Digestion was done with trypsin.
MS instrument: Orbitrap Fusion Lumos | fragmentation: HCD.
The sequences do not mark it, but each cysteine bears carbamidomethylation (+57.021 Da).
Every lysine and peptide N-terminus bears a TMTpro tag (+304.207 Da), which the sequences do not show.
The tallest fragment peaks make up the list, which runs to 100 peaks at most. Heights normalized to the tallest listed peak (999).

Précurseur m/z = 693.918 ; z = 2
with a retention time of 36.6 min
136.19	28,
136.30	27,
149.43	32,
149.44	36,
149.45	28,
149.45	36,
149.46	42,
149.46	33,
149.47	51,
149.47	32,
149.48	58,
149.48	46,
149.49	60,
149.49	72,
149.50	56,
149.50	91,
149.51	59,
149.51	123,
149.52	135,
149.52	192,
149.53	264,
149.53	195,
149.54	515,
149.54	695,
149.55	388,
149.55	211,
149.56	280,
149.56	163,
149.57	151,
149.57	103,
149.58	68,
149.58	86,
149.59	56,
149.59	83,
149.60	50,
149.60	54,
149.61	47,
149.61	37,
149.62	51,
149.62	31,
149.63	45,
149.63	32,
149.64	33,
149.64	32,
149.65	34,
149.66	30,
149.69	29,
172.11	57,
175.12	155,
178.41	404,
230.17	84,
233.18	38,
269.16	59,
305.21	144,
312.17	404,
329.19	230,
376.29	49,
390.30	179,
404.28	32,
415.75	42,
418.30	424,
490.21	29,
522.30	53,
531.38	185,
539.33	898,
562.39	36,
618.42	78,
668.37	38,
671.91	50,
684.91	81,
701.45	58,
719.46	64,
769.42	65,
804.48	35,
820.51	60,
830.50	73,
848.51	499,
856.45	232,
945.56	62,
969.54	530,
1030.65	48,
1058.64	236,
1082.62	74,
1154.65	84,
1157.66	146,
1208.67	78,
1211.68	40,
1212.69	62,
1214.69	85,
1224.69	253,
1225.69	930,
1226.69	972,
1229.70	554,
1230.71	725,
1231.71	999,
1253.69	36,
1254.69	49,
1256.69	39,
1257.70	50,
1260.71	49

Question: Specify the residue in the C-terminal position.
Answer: Arginine, symbol R.

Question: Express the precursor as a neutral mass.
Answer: In daltons, 1385.821, from (m/z − 1.00728) × 2.

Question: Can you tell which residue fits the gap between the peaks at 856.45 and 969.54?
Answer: The observed gap, 113.09, agrees with the residue mass of leucine or isoleucine (L/I), 113.08.

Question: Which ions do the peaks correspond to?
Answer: 175.12 y1 +R, 329.19 y3 +PG, 539.33 y5 +PL, 668.37 y6 +E, 769.42 y7 +T, 856.45 y8 +S, 969.54 y9 +I, 418.30 b1 +I, 531.38 b2 +I, 618.42 b3 +S, 719.46 b4 +T, 848.51 b5 +E, 945.56 b6 +P, 1058.64 b7 +L, 312.17 y3-17, 522.30 y5-17, 701.45 b4-18, 830.50 b5-18, 390.30 a1, 820.51 a5, 1030.65 a7, 684.91 p-18(2+), 305.21 intact tag

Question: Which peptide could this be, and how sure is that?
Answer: IISTEPLPGR (99%)